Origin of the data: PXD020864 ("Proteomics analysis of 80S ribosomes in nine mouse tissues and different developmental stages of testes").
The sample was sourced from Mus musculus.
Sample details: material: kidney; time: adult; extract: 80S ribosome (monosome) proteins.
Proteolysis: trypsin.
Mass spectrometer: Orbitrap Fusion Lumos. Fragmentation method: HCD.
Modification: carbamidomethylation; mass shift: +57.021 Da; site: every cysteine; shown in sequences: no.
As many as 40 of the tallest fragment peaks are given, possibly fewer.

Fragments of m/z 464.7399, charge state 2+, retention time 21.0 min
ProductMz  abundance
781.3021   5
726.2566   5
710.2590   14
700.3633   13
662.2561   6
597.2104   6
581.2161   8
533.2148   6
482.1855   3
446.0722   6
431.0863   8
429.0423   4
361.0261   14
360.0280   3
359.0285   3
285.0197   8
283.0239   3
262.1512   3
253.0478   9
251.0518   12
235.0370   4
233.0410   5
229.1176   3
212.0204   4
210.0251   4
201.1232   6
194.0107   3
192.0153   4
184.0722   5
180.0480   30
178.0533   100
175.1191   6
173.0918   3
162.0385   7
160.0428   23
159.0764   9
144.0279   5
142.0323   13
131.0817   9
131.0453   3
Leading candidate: VEGPEEIR
Chance of being right: 90%
Monoisotopic mass: 927.4662 Da
Intensity explained: 7%
Backbone bonds with an ion: 2 of 7
Organism: Mus musculus
Observed mass: 927.465 Da
Order not fixed by the main ion series: V1-E2, G3-I7
Fragment assignments: y1 = 175.1191 | a2 = 201.1232 | b2 = 229.1176 | y6 = 700.3633